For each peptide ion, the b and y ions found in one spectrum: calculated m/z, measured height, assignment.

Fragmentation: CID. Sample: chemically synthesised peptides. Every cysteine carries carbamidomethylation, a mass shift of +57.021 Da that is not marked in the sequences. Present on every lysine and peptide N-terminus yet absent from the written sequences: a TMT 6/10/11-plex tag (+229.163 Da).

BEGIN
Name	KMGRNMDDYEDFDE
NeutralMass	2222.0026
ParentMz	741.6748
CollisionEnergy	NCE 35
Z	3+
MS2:
263.087 : 9 (y2)
523.321 : 2 (b5++)
588.841 : 2 (b6++)
654.225 : 23 (y5)
703.868 : 86 (b8++)
785.400 : 14 (b9++)
817.289 : 7 (y6)
818.798 : 2 (y13++)
849.921 : 36 (b10++)
907.434 : 100 (b11++)
932.316 : 2 (y7)
980.969 : 41 (b12++)
1038.482 : 43 (b13++)
END

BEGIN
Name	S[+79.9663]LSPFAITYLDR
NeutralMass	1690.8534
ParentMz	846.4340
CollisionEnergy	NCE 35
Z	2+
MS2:
290.146 : 2 (y2)
397.169 : 13 (b1)
403.230 : 4 (y3)
499.769 : 19 (y8++)
548.295 : 3 (y9++)
566.293 : 10 (y4)
597.285 : 4 (b3)
667.341 : 28 (y5)
694.337 : 5 (b4)
780.425 : 13 (y6)
851.462 : 6 (y7)
912.443 : 9 (b6)
998.531 : 9 (y8)
1025.527 : 19 (b7)
1095.583 : 100 (y9)
1182.615 : 33 (y10)
1289.638 : 2 (b9)
1295.699 : 32 (y11)
1402.722 : 4 (b10)
1517.749 : 16 (b11)
END

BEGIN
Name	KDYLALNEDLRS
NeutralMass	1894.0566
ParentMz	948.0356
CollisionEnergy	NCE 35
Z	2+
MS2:
375.235 : 60 (y3)
459.238 : 1 (y8++)
490.262 : 8 (y4)
515.780 : 5 (y9++)
581.865 : 4 (b6++)
587.428 : 12 (b1)
619.305 : 2 (y5)
638.887 : 3 (b7++)
702.455 : 74 (b2)
703.408 : 15 (b8++)
733.348 : 8 (y6)
760.922 : 24 (b9++)
817.464 : 9 (b10++)
846.432 : 8 (y7)
865.518 : 14 (b3)
895.514 : 61 (b11++)
917.469 : 17 (y8)
978.602 : 11 (b4)
1030.553 : 6 (y9)
1049.640 : 14 (b5)
1162.724 : 11 (b6)
1193.616 : 68 (y10)
1276.767 : 7 (b7)
1308.643 : 13 (y11)
1405.809 : 13 (b8)
1520.836 : 100 (b9)
1633.920 : 3 (b10)
END

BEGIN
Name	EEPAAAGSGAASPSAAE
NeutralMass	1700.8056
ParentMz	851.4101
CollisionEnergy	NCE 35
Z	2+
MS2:
290.135 : 1 (y3)
359.213 : 2 (b1)
377.167 : 1 (y4)
474.219 : 66 (y5)
488.255 : 10 (b2)
561.251 : 66 (y6)
632.289 : 17 (y7)
656.345 : 14 (b4)
703.326 : 5 (y8)
727.382 : 23 (b5)
760.347 : 11 (y9)
798.419 : 37 (b6)
855.441 : 1 (b7)
904.401 : 23 (y11)
942.473 : 15 (b8)
975.438 : 14 (y12)
999.494 : 7 (b9)
1046.475 : 10 (y13)
1070.532 : 34 (b10)
1141.569 : 100 (b11)
1214.565 : 6 (y15)
1228.601 : 92 (b12)
1343.607 : 2 (y16)
1412.686 : 2 (b14)
1483.723 : 1 (b15)
END

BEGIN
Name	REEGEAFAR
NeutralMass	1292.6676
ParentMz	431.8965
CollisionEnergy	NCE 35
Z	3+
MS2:
175.119 : 35 (y1)
193.639 : 9 (b1++)
197.116 : 4 (y3++)
232.634 : 3 (y4++)
246.156 : 15 (y2)
258.161 : 16 (b2++)
297.156 : 3 (y5++)
322.682 : 60 (b3++)
325.666 : 3 (y6++)
351.193 : 12 (b4++)
386.271 : 8 (b1)
390.188 : 4 (y7++)
393.224 : 46 (y3)
415.714 : 41 (b5++)
451.232 : 35 (b6++)
464.262 : 77 (y4)
515.314 : 5 (b2)
524.767 : 86 (b7++)
560.285 : 100 (b8++)
593.304 : 14 (y5)
644.357 : 3 (b3)
650.326 : 42 (y6)
779.368 : 7 (y7)
901.458 : 5 (b6)
908.411 : 3 (y8)
1048.526 : 1 (b7)
END

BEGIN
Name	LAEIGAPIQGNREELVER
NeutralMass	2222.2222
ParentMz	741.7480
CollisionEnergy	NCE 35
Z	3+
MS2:
304.162 : 3 (y2)
343.254 : 14 (b1)
387.703 : 1 (y6++)
403.230 : 3 (y3)
414.291 : 11 (b2)
465.754 : 3 (y7++)
516.314 : 17 (y4)
522.775 : 1 (y8++)
543.334 : 31 (b3)
551.286 : 4 (y9++)
615.315 : 4 (y10++)
645.357 : 11 (y5)
656.418 : 15 (b4)
671.857 : 4 (y11++)
713.440 : 37 (b5)
720.384 : 37 (y12++)
725.422 : 19 (b12++)
755.902 : 1 (y13++)
774.399 : 11 (y6)
784.477 : 59 (b6)
789.944 : 9 (b13++)
840.955 : 46 (y15++)
854.465 : 25 (b14++)
881.529 : 4 (b7)
905.476 : 22 (y16++)
911.007 : 30 (b15++)
930.500 : 2 (y7)
940.995 : 56 (y17++)
960.541 : 25 (b16++)
994.613 : 9 (b8)
1025.062 : 100 (b17++)
1122.672 : 3 (b9)
1179.693 : 1 (b10)
1707.923 : 1 (b14)
END

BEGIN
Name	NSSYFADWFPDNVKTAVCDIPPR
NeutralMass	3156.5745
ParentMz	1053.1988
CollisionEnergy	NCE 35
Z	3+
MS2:
344.213 : 3 (b1)
369.224 : 9 (y3)
428.721 : 2 (y7++)
431.245 : 3 (b2)
464.239 : 2 (y8++)
482.309 : 51 (y4)
518.277 : 5 (b3)
597.336 : 2 (y5)
681.341 : 9 (b4)
693.392 : 7 (y10++)
742.926 : 5 (y11++)
757.366 : 7 (y6)
799.948 : 46 (y12++)
828.409 : 8 (b5)
856.435 : 6 (y7)
857.461 : 6 (y13++)
899.446 : 13 (b6)
905.988 : 31 (y14++)
927.472 : 8 (y8)
979.522 : 16 (y15++)
1014.473 : 78 (b7)
1028.519 : 19 (y9)
1065.538 : 7 (b14++)
1072.562 : 56 (y16++)
1116.062 : 6 (b15++)
1130.075 : 9 (y17++)
1151.581 : 13 (b16++)
1165.594 : 7 (y18++)
1200.552 : 24 (b8)
1239.128 : 8 (y19++)
1281.130 : 6 (b18++)
1320.660 : 10 (y20++)
1338.644 : 100 (b19++)
1347.621 : 24 (b9)
1364.176 : 4 (y21++)
1385.777 : 9 (y10)
1395.186 : 22 (b20++)
1407.692 : 25 (y22++)
1443.712 : 4 (b21++)
1444.673 : 2 (b10)
1484.846 : 3 (y11)
1492.239 : 12 (b22++)
1559.700 : 18 (b11)
1598.889 : 2 (y12)
1673.743 : 3 (b12)
1772.812 : 2 (b13)
1810.968 : 7 (y14)
END

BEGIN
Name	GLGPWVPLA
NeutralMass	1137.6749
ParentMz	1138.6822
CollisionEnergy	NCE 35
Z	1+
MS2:
400.276 : 4 (b2)
457.297 : 6 (b3)
554.350 : 1 (b4)
682.392 : 2 (y6)
739.414 : 2 (y7)
740.429 : 48 (b5)
839.498 : 100 (b6)
936.550 : 2 (b7)
1049.635 : 15 (b8)
END